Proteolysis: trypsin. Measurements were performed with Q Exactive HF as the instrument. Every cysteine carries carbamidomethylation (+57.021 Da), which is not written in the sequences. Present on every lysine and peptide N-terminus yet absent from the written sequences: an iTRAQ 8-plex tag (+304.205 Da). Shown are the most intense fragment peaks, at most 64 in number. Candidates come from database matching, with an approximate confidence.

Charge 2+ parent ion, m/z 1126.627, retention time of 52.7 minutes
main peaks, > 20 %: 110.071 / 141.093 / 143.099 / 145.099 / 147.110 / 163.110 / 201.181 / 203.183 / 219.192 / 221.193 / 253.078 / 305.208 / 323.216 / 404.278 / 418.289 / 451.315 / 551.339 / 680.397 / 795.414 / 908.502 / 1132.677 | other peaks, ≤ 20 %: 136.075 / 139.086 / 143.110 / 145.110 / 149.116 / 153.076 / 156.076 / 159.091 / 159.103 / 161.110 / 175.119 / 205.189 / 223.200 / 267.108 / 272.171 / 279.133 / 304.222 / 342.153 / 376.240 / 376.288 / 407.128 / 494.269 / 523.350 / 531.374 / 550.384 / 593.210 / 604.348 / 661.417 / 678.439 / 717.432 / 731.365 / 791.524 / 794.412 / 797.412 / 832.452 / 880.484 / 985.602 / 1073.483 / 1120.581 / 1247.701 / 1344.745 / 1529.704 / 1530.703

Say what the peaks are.
451.315 is y1 +K, 550.384 is y2 +V, 678.439 is y3 +Q, 791.524 is y4 +I, 985.602 is y6 +GH, 1132.677 is y7 +F, 1247.701 is y8 +N[Deamidated], 1344.745 is y9 +P, 404.278 is b1 +V, 551.339 is b2 +F, 680.397 is b3 +E, 795.414 is b4 +D, 908.502 is b5 +L, 1120.581 is b7 +PN[Deamidated], 731.365 is b10++ +FGH, 661.417 is y3-NH3, 376.288 is a1, 523.350 is a2, 342.153 is internal-FGH, 110.071 is H immonium, 305.208 is tag ion

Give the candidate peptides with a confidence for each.
1) VFEDLPN[Deamidated]FGHIQVK (0.99)

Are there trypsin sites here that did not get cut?
Missed sites: 0.

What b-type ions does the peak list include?
b1, b2, b3, b4, b5, b7 and b10.

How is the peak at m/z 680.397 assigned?
The ion at m/z 680.397 is b3, corresponding to the first 3 residues (VFE), charge 1+.

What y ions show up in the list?
y1, y2, y3, y4, y6, y7, y8 and y9.